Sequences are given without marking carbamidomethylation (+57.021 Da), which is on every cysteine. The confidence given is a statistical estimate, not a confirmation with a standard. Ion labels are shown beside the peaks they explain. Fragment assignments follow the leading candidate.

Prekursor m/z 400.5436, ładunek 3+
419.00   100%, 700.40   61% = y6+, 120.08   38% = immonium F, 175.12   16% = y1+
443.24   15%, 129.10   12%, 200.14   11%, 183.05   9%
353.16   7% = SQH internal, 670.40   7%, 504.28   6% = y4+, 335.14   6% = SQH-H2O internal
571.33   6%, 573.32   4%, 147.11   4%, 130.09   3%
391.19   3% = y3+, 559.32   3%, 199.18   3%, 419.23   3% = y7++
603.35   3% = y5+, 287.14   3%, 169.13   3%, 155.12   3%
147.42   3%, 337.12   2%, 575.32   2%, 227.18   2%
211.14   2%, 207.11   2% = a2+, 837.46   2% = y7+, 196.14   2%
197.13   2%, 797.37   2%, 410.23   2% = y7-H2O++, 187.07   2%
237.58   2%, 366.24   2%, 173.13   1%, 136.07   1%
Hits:
* FSQHPVLSER	very high, 99%
Calculated monoisotopic mass: 1198.6095 Da
Precursor mass error: -0.4 ppm
Bond coverage: 6 of 9
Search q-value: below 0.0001
Protein: non-specific serine/threonine protein kinase (LOC113506245, A0A7E5WXK3)
Residues: 475-484
Precursor neutral mass: 1198.609 Da

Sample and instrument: Organisms in this study: Spodoptera frugiperda and Trichoplusia ni. Experimental condition: strain: High Five; material: cells; extract: tryptic peptides, high pH reversed-phase prefractionated; method: MaxQuant Andromeda peak list, HCD FTMS. Proteins were proteolysed with trypsin. Fragment m/z values are singly charged equivalents where a charge could be assigned, and as recorded otherwise.